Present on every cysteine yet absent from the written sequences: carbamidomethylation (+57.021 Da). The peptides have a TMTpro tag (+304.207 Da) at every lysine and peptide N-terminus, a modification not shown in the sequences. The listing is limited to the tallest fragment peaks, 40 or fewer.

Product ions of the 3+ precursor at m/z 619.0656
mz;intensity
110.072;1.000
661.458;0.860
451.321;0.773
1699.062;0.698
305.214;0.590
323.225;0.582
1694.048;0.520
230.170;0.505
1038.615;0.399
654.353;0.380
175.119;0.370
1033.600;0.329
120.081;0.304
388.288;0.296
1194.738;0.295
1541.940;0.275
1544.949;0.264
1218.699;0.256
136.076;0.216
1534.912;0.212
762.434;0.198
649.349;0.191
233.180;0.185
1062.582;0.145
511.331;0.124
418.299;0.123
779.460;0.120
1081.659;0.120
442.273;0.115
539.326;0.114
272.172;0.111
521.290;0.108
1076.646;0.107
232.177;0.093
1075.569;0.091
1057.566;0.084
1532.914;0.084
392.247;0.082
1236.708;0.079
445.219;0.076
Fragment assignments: {"451.321": "y1", "661.458": "y3", "392.247": "b1", "521.290": "b2", "649.349": "b3", "762.434": "b4", "1194.738": "b5", "305.214": "intact tag"}
Candidates:
1. SEQLKPLK, probability 99%
Modified residues: only the fixed ones; Intensity explained: 27%; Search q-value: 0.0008; Protein match: Ephrin type-A receptor 2 (EPHA2, P29317); Measured neutral mass: 1854.175 Da; Order not fixed by the main ion series: P6-L7

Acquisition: The sample was prepared from Homo sapiens. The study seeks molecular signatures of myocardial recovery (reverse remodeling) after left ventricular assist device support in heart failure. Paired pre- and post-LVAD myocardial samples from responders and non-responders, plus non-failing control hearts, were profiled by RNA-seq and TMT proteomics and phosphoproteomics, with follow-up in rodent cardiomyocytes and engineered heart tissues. Digestion enzyme: trypsin. Analysis was carried out on Q Exactive HF-X. Where isotope peaks gave a fragment's charge, it was converted to its singly charged m/z.